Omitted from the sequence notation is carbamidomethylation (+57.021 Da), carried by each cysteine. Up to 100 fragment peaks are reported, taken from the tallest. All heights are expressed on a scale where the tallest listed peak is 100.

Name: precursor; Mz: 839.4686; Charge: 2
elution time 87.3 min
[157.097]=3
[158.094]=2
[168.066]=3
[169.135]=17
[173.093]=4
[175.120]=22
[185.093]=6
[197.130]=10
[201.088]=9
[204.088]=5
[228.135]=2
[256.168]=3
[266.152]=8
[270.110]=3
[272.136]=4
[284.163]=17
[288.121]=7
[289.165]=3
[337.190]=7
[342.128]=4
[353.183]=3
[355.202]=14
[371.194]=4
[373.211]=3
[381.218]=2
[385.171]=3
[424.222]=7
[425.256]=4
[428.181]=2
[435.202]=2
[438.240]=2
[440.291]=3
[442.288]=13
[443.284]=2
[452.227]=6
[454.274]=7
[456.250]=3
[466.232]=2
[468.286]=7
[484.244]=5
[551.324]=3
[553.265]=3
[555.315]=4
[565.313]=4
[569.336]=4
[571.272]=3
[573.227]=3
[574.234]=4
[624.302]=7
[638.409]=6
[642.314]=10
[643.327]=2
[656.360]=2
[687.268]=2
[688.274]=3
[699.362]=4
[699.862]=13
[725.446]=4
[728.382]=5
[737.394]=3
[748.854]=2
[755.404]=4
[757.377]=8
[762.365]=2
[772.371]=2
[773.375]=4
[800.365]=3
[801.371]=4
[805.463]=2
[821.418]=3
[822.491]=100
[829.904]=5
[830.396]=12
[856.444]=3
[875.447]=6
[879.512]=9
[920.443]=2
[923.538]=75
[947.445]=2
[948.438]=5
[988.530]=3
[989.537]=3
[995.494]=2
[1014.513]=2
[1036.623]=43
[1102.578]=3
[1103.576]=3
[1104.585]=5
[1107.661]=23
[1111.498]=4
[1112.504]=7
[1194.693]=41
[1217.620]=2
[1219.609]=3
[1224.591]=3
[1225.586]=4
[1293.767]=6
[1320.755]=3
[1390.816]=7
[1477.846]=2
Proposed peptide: AESPVSAITPSPVPAVR (confidence 99%)
Mods: none
Theoretical neutral mass: 1676.9097 Da
Explained intensity: 67%
Cleavages seen: 10 of 16
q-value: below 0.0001
Measured neutral mass: 1676.923 Da
Stretches of unproven order: A1-E2, P10-S11, P12-V16
Fragment assignments:
822.491: y8
923.538: y9
1036.623: y10
1194.693: y12
1107.661: y11
175.120: y1
284.163: internal SPV
169.135: internal PV-CO
355.202: internal PVSA
642.314: b7
197.130: internal PV
201.088: b2
266.152: internal SPV-H2O
288.121: b3
468.286: internal PVSAI
624.302: b7-H2O
1390.816: y14
638.409: y6
1293.767: y13
185.093: internal SP
484.244: b5
755.404: b8
569.336: internal PVSAIT
425.256: y4-NH3
173.093: a2
371.194: internal SPVS
553.265: b6-H2O
571.272: b6
456.250: a5
856.444: b9
373.211: internal SAIT
270.110: b3-H2O
385.171: b4
737.394: b8-H2O
157.097: internal SP-CO
805.463: y8-NH3
158.094: y1-NH3
466.232: b5-H2O
381.218: internal PSPV
1477.846: y15

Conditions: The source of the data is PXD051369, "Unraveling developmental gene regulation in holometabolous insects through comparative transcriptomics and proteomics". Organism(s): Bombyx mori. Sample details: material: whole animal; time: egg, freshly laid (white); stage: egg. Digestion enzyme: trypsin. Note that the data were acquired on Orbitrap Exploris 480 with HCD fragmentation.